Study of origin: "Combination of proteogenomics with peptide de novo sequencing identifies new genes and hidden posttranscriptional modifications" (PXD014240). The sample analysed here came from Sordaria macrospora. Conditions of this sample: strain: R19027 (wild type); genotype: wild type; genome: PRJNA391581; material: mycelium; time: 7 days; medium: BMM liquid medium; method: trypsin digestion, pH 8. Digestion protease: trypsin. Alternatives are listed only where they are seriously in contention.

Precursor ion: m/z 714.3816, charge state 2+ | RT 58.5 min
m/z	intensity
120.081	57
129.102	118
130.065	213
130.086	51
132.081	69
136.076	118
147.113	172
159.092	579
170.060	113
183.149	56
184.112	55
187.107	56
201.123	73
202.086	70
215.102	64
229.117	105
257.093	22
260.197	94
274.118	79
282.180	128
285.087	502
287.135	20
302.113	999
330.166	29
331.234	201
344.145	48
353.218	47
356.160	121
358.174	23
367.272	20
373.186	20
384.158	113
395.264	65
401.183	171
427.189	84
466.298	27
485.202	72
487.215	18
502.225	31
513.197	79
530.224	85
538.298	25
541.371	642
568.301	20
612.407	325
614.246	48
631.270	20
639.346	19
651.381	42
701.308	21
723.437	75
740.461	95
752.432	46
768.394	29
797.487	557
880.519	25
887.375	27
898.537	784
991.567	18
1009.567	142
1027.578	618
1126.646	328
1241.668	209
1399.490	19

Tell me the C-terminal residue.
Lysine, K.

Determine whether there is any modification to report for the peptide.
No, nothing to report.

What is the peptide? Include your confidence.
WDVETGQAPIALK - near certain, 99%

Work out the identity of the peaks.
y1+ 147.113 | y2+ 260.197 | y3+ 331.234 | y5+ 541.371 | y6+ 612.407 | y7+ 740.461 | y8+ 797.487 | y9+ 898.537 | y10+ 1027.578 | y11+ 1126.646 | y12+ 1241.668 | b2+ 302.113 | b3+ 401.183 | b4+ 530.224 | b5+ 631.270 | y1-H2O+ 129.102 | y1-NH3+ 130.086 | y7-NH3+ 723.437 | y9-H2O+ 880.519 | y10-H2O+ 1009.567 | a2+ 274.118 | a3+ 373.186 | internal-DV-CO 187.107 | internal-VE-CO 201.123 | internal-DV 215.102 | internal-VE 229.117 | internal-API 282.180 | internal-TGQ 287.135 | internal-VET 330.166 | internal-DVE 344.145 | internal-APIA 353.218 | internal-TGQA 358.174 | internal-PIAL 395.264 | imm(W) 159.092

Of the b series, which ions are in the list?
b2, b3, b4 and b5.

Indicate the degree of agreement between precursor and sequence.
We calculate m/z 714.3801, so the error is +2.1 ppm.